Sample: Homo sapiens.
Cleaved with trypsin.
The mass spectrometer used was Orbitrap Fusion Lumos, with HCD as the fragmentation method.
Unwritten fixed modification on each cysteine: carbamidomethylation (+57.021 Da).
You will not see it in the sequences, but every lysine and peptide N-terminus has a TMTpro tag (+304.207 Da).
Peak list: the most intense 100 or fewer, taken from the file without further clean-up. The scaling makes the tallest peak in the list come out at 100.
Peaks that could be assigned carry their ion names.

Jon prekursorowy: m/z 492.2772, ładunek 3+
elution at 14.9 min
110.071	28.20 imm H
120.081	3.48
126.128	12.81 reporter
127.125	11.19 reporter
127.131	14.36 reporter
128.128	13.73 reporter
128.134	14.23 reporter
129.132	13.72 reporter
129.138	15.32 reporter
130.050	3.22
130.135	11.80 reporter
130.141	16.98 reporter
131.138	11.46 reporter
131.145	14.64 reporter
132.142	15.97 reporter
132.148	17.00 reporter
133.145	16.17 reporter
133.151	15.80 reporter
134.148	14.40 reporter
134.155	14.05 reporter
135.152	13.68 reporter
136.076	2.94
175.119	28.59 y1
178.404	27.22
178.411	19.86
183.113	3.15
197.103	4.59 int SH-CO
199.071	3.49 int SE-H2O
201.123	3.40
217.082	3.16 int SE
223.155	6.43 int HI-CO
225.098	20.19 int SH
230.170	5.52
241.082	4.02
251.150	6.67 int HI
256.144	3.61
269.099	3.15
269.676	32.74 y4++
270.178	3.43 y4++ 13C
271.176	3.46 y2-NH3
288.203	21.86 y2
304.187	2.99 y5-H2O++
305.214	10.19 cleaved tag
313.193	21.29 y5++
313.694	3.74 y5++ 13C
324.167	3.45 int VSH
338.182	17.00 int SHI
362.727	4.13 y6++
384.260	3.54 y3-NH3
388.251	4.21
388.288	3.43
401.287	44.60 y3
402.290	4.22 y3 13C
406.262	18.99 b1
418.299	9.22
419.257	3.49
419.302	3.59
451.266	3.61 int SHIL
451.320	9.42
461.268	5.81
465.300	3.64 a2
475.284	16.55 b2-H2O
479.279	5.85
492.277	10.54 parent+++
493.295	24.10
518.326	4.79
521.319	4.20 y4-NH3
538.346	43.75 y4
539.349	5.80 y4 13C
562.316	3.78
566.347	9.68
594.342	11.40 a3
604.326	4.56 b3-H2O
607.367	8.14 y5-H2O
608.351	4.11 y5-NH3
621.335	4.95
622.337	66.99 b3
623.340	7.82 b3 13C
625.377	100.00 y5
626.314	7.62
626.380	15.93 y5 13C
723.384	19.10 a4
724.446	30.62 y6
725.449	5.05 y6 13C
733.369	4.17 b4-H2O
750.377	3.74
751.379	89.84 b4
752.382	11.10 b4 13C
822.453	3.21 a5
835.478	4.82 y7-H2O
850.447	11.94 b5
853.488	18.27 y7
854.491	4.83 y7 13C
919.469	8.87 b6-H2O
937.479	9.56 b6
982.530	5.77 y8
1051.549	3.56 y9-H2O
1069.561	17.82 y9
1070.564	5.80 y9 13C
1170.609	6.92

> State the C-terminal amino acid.
R, that is, arginine.

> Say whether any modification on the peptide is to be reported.
No modification to report.

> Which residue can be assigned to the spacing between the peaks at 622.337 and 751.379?
The match is glutamate (E): gap 129.042, residue mass 129.043.

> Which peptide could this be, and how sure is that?
TSEEVSHILR
Assignment confidence: 99%
Could also be: none in contention

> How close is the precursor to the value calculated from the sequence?
The computed m/z is 492.2777; the error is therefore -1.0 ppm.

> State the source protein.
D-2-hydroxyglutarate dehydrogenase, mitochondrial (D2HGDH, Q8N465), residues 108 to 117.

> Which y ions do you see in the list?
y1, y2, y3, y4, y5, y6, y7, y8 and y9.